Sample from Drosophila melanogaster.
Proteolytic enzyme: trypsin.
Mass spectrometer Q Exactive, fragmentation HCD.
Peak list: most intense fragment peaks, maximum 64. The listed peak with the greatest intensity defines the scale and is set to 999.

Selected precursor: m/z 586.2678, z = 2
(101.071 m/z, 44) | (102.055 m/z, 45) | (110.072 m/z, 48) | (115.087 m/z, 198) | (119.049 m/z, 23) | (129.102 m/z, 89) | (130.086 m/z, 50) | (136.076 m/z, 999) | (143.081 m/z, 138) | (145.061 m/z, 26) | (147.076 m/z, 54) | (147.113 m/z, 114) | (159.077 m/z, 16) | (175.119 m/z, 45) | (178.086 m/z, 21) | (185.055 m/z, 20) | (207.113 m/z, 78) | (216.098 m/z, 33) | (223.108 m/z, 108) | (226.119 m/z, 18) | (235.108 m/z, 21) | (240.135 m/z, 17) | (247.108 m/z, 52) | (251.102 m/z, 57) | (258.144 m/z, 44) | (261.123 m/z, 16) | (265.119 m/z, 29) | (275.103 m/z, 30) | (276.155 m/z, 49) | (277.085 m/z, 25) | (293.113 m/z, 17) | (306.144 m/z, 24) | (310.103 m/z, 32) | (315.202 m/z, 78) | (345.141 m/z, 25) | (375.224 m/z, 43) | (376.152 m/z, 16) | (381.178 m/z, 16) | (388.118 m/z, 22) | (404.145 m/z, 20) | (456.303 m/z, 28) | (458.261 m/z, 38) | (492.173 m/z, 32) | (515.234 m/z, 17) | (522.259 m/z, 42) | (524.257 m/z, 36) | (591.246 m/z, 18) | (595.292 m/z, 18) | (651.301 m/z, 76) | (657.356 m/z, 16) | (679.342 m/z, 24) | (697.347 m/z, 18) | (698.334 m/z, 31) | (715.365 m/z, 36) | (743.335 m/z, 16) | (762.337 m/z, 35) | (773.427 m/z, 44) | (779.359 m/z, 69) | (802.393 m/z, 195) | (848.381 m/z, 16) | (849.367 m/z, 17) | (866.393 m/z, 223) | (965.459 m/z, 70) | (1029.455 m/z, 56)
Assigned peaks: 101.071 immonium Q | 102.055 immonium E | 115.087 a2 | 129.102 y1-H2O | 130.086 y1-NH3 | 136.076 immonium Y | 143.081 b2 | 147.113 y1 | 207.113 internal AY-CO | 216.098 internal SQ | 223.108 internal YS-CO | 235.108 internal AY | 251.102 internal YS | 258.144 y2-H2O | 276.155 y2 | 277.085 internal EM[+15.9949] | 306.144 b3 | 345.141 internal SQE | 375.224 y3 | 376.152 internal EM[+15.9949]V | 381.178 y6-H2O++ | 458.261 y4-CH4SO | 492.173 internal SQEM[+15.9949] | 515.234 y8++ | 522.259 y4 | 651.301 y5 | 715.365 y6-CH4SO | 762.337 y6-NH3 | 779.359 y6 | 802.393 y7-CH4SO | 848.381 y7-H2O | 849.367 y7-NH3 | 866.393 y7 | 965.459 y8-CH4SO | 1029.455 y8
Putative IDs:
1. AAYSQEM[+15.9949]VEK, 0.99
PTMs: oxidation on M7
Molecular formula: C49H78N12O19S
Theoretical neutral mass: 1170.5227 Da
Mass error: -1.4 ppm
Bonds covered: 8 of 9
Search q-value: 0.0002
Protein: FACT complex subunit Ssrp1 (Ssrp, Q05344)
Residues: 91-100
Observed mass: 1170.521 Da
Order not shown by the fragments: none